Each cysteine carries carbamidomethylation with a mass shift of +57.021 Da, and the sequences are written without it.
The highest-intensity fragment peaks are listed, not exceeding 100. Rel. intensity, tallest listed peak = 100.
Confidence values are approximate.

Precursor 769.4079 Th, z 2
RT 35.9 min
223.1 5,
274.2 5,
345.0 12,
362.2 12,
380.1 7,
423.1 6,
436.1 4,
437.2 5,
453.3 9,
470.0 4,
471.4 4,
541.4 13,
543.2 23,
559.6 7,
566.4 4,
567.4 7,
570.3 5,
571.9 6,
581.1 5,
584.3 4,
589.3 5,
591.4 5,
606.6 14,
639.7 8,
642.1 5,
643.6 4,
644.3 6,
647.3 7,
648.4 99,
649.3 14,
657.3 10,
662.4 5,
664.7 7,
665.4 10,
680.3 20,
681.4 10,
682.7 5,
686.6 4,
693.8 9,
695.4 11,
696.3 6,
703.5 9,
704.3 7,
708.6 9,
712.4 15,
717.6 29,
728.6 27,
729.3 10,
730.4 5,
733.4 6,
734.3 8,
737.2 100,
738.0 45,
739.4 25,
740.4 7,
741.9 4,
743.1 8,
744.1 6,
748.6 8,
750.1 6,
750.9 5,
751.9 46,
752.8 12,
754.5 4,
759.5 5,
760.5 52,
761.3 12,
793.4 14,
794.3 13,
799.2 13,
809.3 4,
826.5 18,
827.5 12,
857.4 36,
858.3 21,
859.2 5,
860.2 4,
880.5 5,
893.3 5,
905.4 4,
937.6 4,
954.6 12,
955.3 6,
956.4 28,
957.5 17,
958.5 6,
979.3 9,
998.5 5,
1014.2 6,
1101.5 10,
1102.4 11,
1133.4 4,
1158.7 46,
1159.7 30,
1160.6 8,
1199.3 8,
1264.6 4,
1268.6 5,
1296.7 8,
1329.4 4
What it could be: {"NQHGFQSPTGPLVR": 0.50, "NQHGFQSPTGPIVR": 0.50}
Precursor neutral mass: 1536.801 Da
Peak labels, assuming the first:
ion	m/z
y2+	274.2
b3-H2O+	362.2
b3+	380.1
b4+	437.2
y5+	541.4
b5-H2O+	566.4
b5+	584.3
y12++	648.4
b6-NH3+	695.4
b6-NH3+ 13C	696.3
b6+ or y13++	712.4
y7+	739.4
y7+ 13C	740.4
parent-H2O++	760.5
b7+	799.2
y8+	826.5
y8+ 13C	827.5
y9-NH3+	937.6
y9+	954.6
b9-H2O+	979.3
y10+	1101.5
b11-H2O+	1133.4
y11+	1158.7
y11+ 13C	1159.7
b12+	1264.6

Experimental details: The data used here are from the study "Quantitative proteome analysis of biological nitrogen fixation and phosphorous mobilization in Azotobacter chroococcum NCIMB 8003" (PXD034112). Protein digestion was performed with trypsin. Peptides were fragmented with CID and the spectra were recorded on Orbitrap Fusion. Expect fragment mass errors of up to 0.5 m/z.